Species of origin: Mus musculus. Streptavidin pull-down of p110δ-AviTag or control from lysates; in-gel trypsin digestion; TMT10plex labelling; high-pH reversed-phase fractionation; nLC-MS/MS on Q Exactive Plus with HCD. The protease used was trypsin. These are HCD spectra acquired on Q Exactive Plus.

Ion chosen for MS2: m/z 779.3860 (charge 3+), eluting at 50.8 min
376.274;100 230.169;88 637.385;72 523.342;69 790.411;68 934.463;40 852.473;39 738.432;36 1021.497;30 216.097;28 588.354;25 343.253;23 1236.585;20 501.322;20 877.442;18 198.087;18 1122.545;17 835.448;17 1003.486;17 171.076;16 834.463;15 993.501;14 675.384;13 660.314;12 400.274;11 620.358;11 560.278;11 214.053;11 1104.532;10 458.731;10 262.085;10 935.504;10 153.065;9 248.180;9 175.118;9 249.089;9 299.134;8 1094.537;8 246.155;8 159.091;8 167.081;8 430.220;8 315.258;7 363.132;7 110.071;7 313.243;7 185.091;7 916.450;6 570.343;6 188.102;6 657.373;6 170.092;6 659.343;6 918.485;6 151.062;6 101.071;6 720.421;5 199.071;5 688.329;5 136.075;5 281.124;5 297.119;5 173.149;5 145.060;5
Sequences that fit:
1) (tmt)-LGTSSDSGSTNTM(ox)NTNFK(tmt) | 99%
Elemental formula: C90[13C]8H160N24[15N]2O37S | Matched intensity: 80% | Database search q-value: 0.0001 | Stretches of unproven order: T12-M13
Peak annotations:
| m/z | ion |
|---|---|
| 145.060 | internal-SG |
| 188.102 | internal-TN-CO |
| 198.087 | internal-TN-H2O |
| 216.097 | internal-TN |
| 230.169 | tag ion |
| 249.089 | internal-TM(ox) |
| 262.085 | internal-M(ox)N |
| 315.258 | a1 |
| 343.253 | b1 |
| 363.132 | internal-NTM(ox) |
| 376.274 | y1 |
| 400.274 | b2 |
| 501.322 | b3 |
| 523.342 | y2 |
| 570.343 | b4-H2O |
| 588.354 | b4 |
| 620.358 | y3-NH3 |
| 637.385 | y3 |
| 657.373 | b5-H2O |
| 675.384 | b5 |
| 720.421 | y4-H2O |
| 738.432 | y4 |
| 790.411 | b6 |
| 834.463 | y5-H2O |
| 835.448 | y5-NH3 |
| 852.473 | y5 |
| 877.442 | b7 |
| 916.450 | b8-H2O |
| 934.463 | b8 |
| 993.501 | a9 |
| 1003.486 | b9-H2O |
| 1021.497 | b9 |
| 1104.532 | b10-H2O |
| 1122.545 | b10 |
| 1236.585 | b11 |